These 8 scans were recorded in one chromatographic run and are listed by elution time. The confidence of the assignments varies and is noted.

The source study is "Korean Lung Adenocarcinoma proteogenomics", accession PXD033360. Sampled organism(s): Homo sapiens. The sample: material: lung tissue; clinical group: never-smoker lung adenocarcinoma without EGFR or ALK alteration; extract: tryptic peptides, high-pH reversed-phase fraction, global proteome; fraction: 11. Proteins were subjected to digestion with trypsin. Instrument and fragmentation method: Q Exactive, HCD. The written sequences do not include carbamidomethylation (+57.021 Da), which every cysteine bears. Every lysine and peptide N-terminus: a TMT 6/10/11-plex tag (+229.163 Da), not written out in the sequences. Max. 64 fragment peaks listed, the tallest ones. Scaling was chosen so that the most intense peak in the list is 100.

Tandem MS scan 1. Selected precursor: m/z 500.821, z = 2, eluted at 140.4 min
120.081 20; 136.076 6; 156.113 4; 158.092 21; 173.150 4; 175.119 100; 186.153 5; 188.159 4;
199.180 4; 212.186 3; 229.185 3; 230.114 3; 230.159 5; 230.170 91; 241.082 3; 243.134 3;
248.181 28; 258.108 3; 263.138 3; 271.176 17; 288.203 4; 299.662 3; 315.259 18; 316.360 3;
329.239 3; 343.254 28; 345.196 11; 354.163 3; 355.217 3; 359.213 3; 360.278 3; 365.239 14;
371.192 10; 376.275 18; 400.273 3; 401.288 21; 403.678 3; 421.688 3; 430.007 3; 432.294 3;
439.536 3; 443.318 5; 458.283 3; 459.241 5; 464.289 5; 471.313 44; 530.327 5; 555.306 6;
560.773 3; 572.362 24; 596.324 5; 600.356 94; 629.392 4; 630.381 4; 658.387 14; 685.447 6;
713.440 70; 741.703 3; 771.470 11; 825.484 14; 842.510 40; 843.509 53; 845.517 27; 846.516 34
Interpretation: LGAELIR (fair); alternatively IGAELLR (speculative); alternatively IGAELIR (speculative)
Annotated peaks for the leading candidate:
120.081 20 ?; 136.076 6 ?; 156.113 4 ?; 158.092 21 y1-NH3; 173.150 4 ?; 175.119 100 y1; 186.153 5 ?; 188.159 4 ?;
199.180 4 ?; 212.186 3 ?; 229.185 3 ?; 230.114 3 ?; 230.159 5 ?; 230.170 91 whole tag; 241.082 3 ?; 243.134 3 EL internal;
248.181 28 ?; 258.108 3 GAE internal; 263.138 3 ?; 271.176 17 y2-NH3; 288.203 4 y2; 299.662 3 ?; 315.259 18 a1; 316.360 3 ?;
329.239 3 ?; 343.254 28 b1; 345.196 11 ?; 354.163 3 ?; 355.217 3 ?; 359.213 3 ?; 360.278 3 ?; 365.239 14 ?;
371.192 10 GAEL internal; 376.275 18 ?; 400.273 3 b2; 401.288 21 y3; 403.678 3 ?; 421.688 3 ?; 430.007 3 ?; 432.294 3 ?;
439.536 3 ?; 443.318 5 a3; 458.283 3 ?; 459.241 5 ?; 464.289 5 ?; 471.313 44 b3; 530.327 5 y4; 555.306 6 ?;
560.773 3 ?; 572.362 24 a4; 596.324 5 ?; 600.356 94 b4; 629.392 4 ?; 630.381 4 ?; 658.387 14 y6; 685.447 6 a5;
713.440 70 b5; 741.703 3 ?; 771.470 11 ?; 825.484 14 ?; 842.510 40 ?; 843.509 53 ?; 845.517 27 ?; 846.516 34 ?

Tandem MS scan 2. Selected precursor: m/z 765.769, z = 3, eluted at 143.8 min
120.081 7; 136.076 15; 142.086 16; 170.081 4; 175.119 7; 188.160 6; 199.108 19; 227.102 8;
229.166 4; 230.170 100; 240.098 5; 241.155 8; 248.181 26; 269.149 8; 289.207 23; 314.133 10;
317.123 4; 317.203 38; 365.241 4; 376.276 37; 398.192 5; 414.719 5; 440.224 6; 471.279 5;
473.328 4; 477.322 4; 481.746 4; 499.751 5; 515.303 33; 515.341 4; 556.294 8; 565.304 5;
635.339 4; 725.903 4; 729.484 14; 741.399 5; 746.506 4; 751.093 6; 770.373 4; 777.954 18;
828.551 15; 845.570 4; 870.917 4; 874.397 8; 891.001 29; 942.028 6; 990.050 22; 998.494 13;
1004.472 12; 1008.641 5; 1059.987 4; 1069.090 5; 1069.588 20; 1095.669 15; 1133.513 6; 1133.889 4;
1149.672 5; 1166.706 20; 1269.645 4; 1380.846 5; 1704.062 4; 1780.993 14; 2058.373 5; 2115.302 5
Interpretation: SPTPESSTIASYVTLRK (firm)
Chemical formula: C96[13C]8H173N23[15N]2O32; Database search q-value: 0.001
Annotated peaks:
120.081 7 ?; 136.076 15 imm(Y); 142.086 16 ?; 170.081 4 ?; 175.119 7 ?; 188.160 6 ?; 199.108 19 PT internal; 227.102 8 PE internal;
229.166 4 ?; 230.170 100 whole tag; 240.098 5 ?; 241.155 8 ?; 248.181 26 ?; 269.149 8 ?; 289.207 23 a1; 314.133 10 PES internal;
317.123 4 ?; 317.203 38 b1; 365.241 4 y4-NH3++; 376.276 37 y1; 398.192 5 ?; 414.719 5 ?; 440.224 6 ?; 471.279 5 ?;
473.328 4 ?; 477.322 4 ?; 481.746 4 ?; 499.751 5 ?; 515.303 33 b3; 515.341 4 y2-NH3; 556.294 8 ?; 565.304 5 ?;
635.339 4 ?; 725.903 4 ?; 729.484 14 y4-NH3; 741.399 5 b5; 746.506 4 y4; 751.093 6 ?; 770.373 4 ?; 777.954 18 y12++;
828.551 15 y5-NH3; 845.570 4 y5; 870.917 4 ?; 874.397 8 ?; 891.001 29 y14++; 942.028 6 ?; 990.050 22 y16++; 998.494 13 b8-H2O;
1004.472 12 ?; 1008.641 5 y6; 1059.987 4 ?; 1069.090 5 ?; 1069.588 20 ?; 1095.669 15 y7; 1133.513 6 ?; 1133.889 4 ?;
1149.672 5 y8-NH3; 1166.706 20 y8; 1269.645 4 b11-H2O; 1380.846 5 y10; 1704.062 4 ?; 1780.993 14 y14; 2058.373 5 ?; 2115.302 5 ?

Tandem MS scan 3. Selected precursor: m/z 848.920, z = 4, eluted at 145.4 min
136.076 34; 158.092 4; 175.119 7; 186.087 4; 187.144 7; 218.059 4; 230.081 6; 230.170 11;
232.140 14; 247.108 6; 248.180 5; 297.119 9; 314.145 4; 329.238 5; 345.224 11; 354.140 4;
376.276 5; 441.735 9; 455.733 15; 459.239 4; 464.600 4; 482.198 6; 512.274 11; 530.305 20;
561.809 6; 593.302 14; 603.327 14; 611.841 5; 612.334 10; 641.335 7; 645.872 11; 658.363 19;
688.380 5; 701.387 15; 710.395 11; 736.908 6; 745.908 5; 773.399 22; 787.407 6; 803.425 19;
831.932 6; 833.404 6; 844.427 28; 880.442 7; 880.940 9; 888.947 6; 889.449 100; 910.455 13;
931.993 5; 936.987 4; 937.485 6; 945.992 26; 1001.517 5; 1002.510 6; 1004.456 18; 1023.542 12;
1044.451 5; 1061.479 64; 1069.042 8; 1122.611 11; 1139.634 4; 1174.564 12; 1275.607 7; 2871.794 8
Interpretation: VASGNDHLVM[Oxidation]LTADGDLYTLGCGEQGQLGR (firm)
Chemical formula: C139[13C]4H231N40[15N]O50S2; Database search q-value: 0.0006
Annotated peaks:
136.076 34 imm(Y); 158.092 4 y1-NH3; 175.119 7 y1; 186.087 4 QG internal; 187.144 7 ?; 218.059 4 GC internal; 230.081 6 ?; 230.170 11 whole tag;
232.140 14 y2; 247.108 6 ?; 248.180 5 ?; 297.119 9 ?; 314.145 4 QGQ internal; 329.238 5 b1; 345.224 11 y3; 354.140 4 ?;
376.276 5 ?; 441.735 9 ?; 455.733 15 b7++; 459.239 4 ?; 464.600 4 ?; 482.198 6 ?; 512.274 11 b8++; 530.305 20 y5;
561.809 6 b9++; 593.302 14 ?; 603.327 14 ?; 611.841 5 ?; 612.334 10 ?; 641.335 7 ?; 645.872 11 ?; 658.363 19 ?;
688.380 5 ?; 701.387 15 ?; 710.395 11 ?; 736.908 6 ?; 745.908 5 ?; 773.399 22 b6; 787.407 6 y7; 803.425 19 ?;
831.932 6 ?; 833.404 6 ?; 844.427 28 y8; 880.442 7 ?; 880.940 9 ?; 888.947 6 ?; 889.449 100 ?; 910.455 13 b7;
931.993 5 ?; 936.987 4 ?; 937.485 6 ?; 945.992 26 ?; 1001.517 5 ?; 1002.510 6 ?; 1004.456 18 y9; 1023.542 12 b8;
1044.451 5 y10-NH3; 1061.479 64 y10; 1069.042 8 ?; 1122.611 11 b9; 1139.634 4 ?; 1174.564 12 y11; 1275.607 7 y12; 2871.794 8 ?

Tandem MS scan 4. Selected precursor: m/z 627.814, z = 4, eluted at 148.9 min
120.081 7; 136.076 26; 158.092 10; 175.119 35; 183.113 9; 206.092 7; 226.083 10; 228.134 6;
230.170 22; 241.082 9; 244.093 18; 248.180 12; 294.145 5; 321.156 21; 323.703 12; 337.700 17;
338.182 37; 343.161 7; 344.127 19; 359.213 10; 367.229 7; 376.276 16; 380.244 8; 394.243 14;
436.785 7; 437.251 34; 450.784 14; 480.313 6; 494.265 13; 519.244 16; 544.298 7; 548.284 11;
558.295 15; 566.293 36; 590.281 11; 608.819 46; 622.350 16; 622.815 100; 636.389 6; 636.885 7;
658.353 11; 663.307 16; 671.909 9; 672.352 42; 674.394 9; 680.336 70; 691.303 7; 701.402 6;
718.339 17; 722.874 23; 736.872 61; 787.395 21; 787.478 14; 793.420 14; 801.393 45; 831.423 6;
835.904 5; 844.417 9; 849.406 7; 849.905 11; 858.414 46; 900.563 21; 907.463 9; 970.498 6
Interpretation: ECAQLRQEVEENLNEVYR (firm)
Chemical formula: C102[13C]4H171N30[15N]O37S; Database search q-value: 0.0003
Annotated peaks:
120.081 7 ?; 136.076 26 imm(Y); 158.092 10 y1-NH3; 175.119 35 y1; 183.113 9 ?; 206.092 7 ?; 226.083 10 EN-H2O internal; 228.134 6 NL internal;
230.170 22 whole tag; 241.082 9 ?; 244.093 18 EN internal; 248.180 12 ?; 294.145 5 ?; 321.156 21 y2-NH3; 323.703 12 ?; 337.700 17 ?;
338.182 37 y2; 343.161 7 NEV internal; 344.127 19 ?; 359.213 10 b1; 367.229 7 ?; 376.276 16 ?; 380.244 8 ?; 394.243 14 ?;
436.785 7 ?; 437.251 34 y3; 450.784 14 ?; 480.313 6 ?; 494.265 13 b6++; 519.244 16 b2; 544.298 7 ?; 548.284 11 y4-H2O;
558.295 15 b7++; 566.293 36 y4; 590.281 11 b3; 608.819 46 ?; 622.350 16 ?; 622.815 100 b8++; 636.389 6 ?; 636.885 7 ?;
658.353 11 ?; 663.307 16 y5-NH3; 671.909 9 ?; 672.352 42 b9++; 674.394 9 ?; 680.336 70 y5; 691.303 7 ?; 701.402 6 ?;
718.339 17 b4; 722.874 23 ?; 736.872 61 b10++; 787.395 21 ?; 787.478 14 ?; 793.420 14 y6; 801.393 45 b11++; 831.423 6 b5;
835.904 5 ?; 844.417 9 ?; 849.406 7 b12-H2O++; 849.905 11 b12-NH3++; 858.414 46 b12++; 900.563 21 ?; 907.463 9 y7; 970.498 6 b6-NH3

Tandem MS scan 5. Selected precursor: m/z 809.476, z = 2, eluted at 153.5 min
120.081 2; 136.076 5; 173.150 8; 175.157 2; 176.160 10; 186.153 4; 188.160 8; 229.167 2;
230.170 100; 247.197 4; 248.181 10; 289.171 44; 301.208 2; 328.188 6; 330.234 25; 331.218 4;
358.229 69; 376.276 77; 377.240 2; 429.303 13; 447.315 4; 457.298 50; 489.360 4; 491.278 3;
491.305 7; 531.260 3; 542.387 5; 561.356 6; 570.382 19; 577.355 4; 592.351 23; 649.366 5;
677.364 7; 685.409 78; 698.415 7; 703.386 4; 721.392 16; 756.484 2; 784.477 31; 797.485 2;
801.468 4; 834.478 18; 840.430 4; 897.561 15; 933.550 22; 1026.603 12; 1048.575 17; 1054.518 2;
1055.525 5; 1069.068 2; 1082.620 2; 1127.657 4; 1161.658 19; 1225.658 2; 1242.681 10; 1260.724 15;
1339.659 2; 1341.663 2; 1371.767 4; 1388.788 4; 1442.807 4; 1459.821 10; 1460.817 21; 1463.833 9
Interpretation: QVIDVLETDK (firm)
Chemical formula: C66[13C]8H126N14[15N]2O23; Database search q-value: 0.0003
Annotated peaks:
120.081 2 ?; 136.076 5 ?; 173.150 8 ?; 175.157 2 ?; 176.160 10 ?; 186.153 4 ?; 188.160 8 ?; 229.167 2 ?;
230.170 100 whole tag; 247.197 4 ?; 248.181 10 ?; 289.171 44 ?; 301.208 2 ?; 328.188 6 VID internal; 330.234 25 a1; 331.218 4 ?;
358.229 69 b1; 376.276 77 y1; 377.240 2 ?; 429.303 13 a2; 447.315 4 ?; 457.298 50 b2; 489.360 4 ?; 491.278 3 ?;
491.305 7 y2; 531.260 3 ?; 542.387 5 a3; 561.356 6 ?; 570.382 19 b3; 577.355 4 ?; 592.351 23 y3; 649.366 5 ?;
677.364 7 ?; 685.409 78 b4; 698.415 7 ?; 703.386 4 y4-H2O; 721.392 16 y4; 756.484 2 a5; 784.477 31 b5; 797.485 2 ?;
801.468 4 ?; 834.478 18 y5; 840.430 4 ?; 897.561 15 b6; 933.550 22 y6; 1026.603 12 b7; 1048.575 17 y7; 1054.518 2 ?;
1055.525 5 ?; 1069.068 2 ?; 1082.620 2 ?; 1127.657 4 b8; 1161.658 19 y8; 1225.658 2 b9-NH3; 1242.681 10 b9; 1260.724 15 y9;
1339.659 2 ?; 1341.663 2 ?; 1371.767 4 ?; 1388.788 4 ?; 1442.807 4 ?; 1459.821 10 ?; 1460.817 21 ?; 1463.833 9 ?

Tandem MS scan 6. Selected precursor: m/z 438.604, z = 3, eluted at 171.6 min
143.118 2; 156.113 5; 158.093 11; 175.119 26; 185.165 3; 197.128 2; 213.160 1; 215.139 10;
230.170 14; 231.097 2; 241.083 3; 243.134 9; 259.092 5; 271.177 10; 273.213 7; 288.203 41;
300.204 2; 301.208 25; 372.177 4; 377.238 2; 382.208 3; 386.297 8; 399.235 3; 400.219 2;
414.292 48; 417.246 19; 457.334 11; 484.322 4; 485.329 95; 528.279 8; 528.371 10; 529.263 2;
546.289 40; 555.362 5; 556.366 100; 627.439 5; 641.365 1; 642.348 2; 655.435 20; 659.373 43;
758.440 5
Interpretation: ALAAVLEELR (firm)
Chemical formula: C56[13C]4H105N14[15N]O17; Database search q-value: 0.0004
Annotated peaks:
143.118 2 ?; 156.113 5 ?; 158.093 11 y1-NH3; 175.119 26 y1; 185.165 3 VL-CO internal; 197.128 2 ?; 213.160 1 VL internal; 215.139 10 LE-CO internal;
230.170 14 whole tag; 231.097 2 EE-CO internal; 241.083 3 EE-H2O internal; 243.134 9 LE internal; 259.092 5 EE internal; 271.177 10 y2-NH3; 273.213 7 a1; 288.203 41 y2;
300.204 2 ?; 301.208 25 b1; 372.177 4 LEE internal; 377.238 2 ?; 382.208 3 ?; 386.297 8 a2; 399.235 3 y3-H2O; 400.219 2 y3-NH3;
414.292 48 b2; 417.246 19 y3; 457.334 11 a3; 484.322 4 ?; 485.329 95 b3; 528.279 8 y4-H2O; 528.371 10 a4; 529.263 2 y4-NH3;
546.289 40 y4; 555.362 5 ?; 556.366 100 b4; 627.439 5 a5; 641.365 1 y5-H2O; 642.348 2 y5-NH3; 655.435 20 b5; 659.373 43 y5;
758.440 5 y6

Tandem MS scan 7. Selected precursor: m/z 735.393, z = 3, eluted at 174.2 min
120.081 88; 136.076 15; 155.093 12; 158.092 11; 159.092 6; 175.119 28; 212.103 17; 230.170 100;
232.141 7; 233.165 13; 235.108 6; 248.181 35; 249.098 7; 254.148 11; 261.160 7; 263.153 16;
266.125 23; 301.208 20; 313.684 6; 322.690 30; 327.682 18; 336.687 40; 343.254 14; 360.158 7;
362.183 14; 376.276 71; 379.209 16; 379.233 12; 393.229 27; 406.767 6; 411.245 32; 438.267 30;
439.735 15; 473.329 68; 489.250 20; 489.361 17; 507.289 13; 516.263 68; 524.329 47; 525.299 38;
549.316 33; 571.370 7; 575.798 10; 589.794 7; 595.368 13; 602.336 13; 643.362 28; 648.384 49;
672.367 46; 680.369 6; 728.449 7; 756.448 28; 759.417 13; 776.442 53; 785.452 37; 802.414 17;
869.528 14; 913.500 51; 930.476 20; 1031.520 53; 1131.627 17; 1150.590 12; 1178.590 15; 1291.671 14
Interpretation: AHSFLMDFIHQVGLFGR (firm)
Chemical formula: C100[13C]4H155N26[15N]O24S; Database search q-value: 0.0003
Annotated peaks:
120.081 88 imm(F); 136.076 15 ?; 155.093 12 ?; 158.092 11 y1-NH3; 159.092 6 ?; 175.119 28 y1; 212.103 17 ?; 230.170 100 whole tag;
232.141 7 y2; 233.165 13 FL-CO internal; 235.108 6 SF internal; 248.181 35 ?; 249.098 7 ?; 254.148 11 b3-H2O++; 261.160 7 FL internal; 263.153 16 b3++;
266.125 23 HQ internal; 301.208 20 b1; 313.684 6 ?; 322.690 30 ?; 327.682 18 b4-H2O++; 336.687 40 b4++; 343.254 14 ?; 360.158 7 LMD internal;
362.183 14 y3-NH3; 376.276 71 ?; 379.209 16 y3; 379.233 12 ?; 393.229 27 b5++; 406.767 6 ?; 411.245 32 ?; 438.267 30 b2;
439.735 15 ?; 473.329 68 ?; 489.250 20 ?; 489.361 17 ?; 507.289 13 b3-H2O; 516.263 68 b7++; 524.329 47 ?; 525.299 38 b3;
549.316 33 y5; 571.370 7 ?; 575.798 10 ?; 589.794 7 b8++; 595.368 13 ?; 602.336 13 ?; 643.362 28 ?; 648.384 49 y6;
672.367 46 b4; 680.369 6 ?; 728.449 7 ?; 756.448 28 ?; 759.417 13 y7-NH3; 776.442 53 y7; 785.452 37 b5; 802.414 17 ?;
869.528 14 ?; 913.500 51 y8; 930.476 20 ?; 1031.520 53 b7; 1131.627 17 ?; 1150.590 12 a8; 1178.590 15 b8; 1291.671 14 b9

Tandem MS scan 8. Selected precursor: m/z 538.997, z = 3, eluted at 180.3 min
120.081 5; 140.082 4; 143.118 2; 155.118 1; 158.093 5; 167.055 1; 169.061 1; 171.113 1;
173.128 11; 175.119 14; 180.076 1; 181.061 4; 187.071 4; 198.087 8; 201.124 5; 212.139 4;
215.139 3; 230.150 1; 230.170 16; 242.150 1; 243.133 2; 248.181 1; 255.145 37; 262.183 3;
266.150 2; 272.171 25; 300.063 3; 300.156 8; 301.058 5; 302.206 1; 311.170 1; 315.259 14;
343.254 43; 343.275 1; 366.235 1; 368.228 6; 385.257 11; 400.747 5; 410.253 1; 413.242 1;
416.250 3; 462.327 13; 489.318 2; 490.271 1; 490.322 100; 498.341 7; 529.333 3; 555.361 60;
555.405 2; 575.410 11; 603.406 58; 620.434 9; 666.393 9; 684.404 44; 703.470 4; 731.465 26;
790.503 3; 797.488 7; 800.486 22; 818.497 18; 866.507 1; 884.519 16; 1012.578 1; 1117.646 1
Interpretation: LFIQSLEGLLPR (firm)
Chemical formula: C73[13C]4H128N17[15N]O19; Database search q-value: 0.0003
Annotated peaks:
120.081 5 imm(F); 140.082 4 ?; 143.118 2 GL-CO internal; 155.118 1 ?; 158.093 5 y1-NH3; 167.055 1 ?; 169.061 1 EG-H2O internal; 171.113 1 GL internal;
173.128 11 SL-CO internal; 175.119 14 y1; 180.076 1 ?; 181.061 4 ?; 187.071 4 EG internal; 198.087 8 ?; 201.124 5 SL internal; 212.139 4 ?;
215.139 3 LE-CO internal; 230.150 1 ?; 230.170 16 whole tag; 242.150 1 IQ internal; 243.133 2 LE internal; 248.181 1 ?; 255.145 37 y2-NH3; 262.183 3 ?;
266.150 2 ?; 272.171 25 y2; 300.063 3 ?; 300.156 8 LEG internal; 301.058 5 ?; 302.206 1 ?; 311.170 1 ?; 315.259 14 a1;
343.254 43 b1; 343.275 1 ?; 366.235 1 ?; 368.228 6 y3-NH3; 385.257 11 y3; 400.747 5 ?; 410.253 1 ?; 413.242 1 LEGL internal;
416.250 3 ?; 462.327 13 a2; 489.318 2 ?; 490.271 1 ?; 490.322 100 b2; 498.341 7 y4; 529.333 3 ?; 555.361 60 y5;
555.405 2 ?; 575.410 11 a3; 603.406 58 b3; 620.434 9 ?; 666.393 9 y6-H2O; 684.404 44 y6; 703.470 4 a4; 731.465 26 b4;
790.503 3 a5; 797.488 7 y7; 800.486 22 b5-H2O; 818.497 18 b5; 866.507 1 y8-H2O; 884.519 16 y8; 1012.578 1 y9; 1117.646 1 b8